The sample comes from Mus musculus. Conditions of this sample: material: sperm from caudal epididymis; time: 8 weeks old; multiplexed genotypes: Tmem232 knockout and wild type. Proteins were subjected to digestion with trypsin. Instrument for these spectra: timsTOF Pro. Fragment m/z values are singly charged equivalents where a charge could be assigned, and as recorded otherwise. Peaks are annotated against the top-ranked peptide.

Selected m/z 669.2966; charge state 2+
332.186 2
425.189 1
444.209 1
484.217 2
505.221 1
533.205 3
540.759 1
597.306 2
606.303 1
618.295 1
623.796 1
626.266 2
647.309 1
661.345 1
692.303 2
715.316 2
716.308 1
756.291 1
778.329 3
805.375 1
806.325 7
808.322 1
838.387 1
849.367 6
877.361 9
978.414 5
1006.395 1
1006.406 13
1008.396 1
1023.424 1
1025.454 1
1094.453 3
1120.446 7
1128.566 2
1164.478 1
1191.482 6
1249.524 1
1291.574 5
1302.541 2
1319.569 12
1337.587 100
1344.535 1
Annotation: 692.303: y6+; 805.375: y7+ +L; 1094.453: y9+ +C[Carbamidomethyl]E; 533.205: b4+; 806.325: b6+ +LC[Carbamidomethyl]; 877.361: b7+ +A; 1006.406: b8+ +E; 1120.446: b9+ +N; 1191.482: b10+ +A; 444.209: y4-NH3+; 778.329: a6+; 849.367: a7+; 978.414: a8+; 1337.587: precursor+
Suggested sequence: SRC[Carbamidomethyl]ELC[Carbamidomethyl]AENAK
Certainty: very strong
Molecular formula: C51H88N18O20S2
Explained intensity: 77%
Taxon: Mus musculus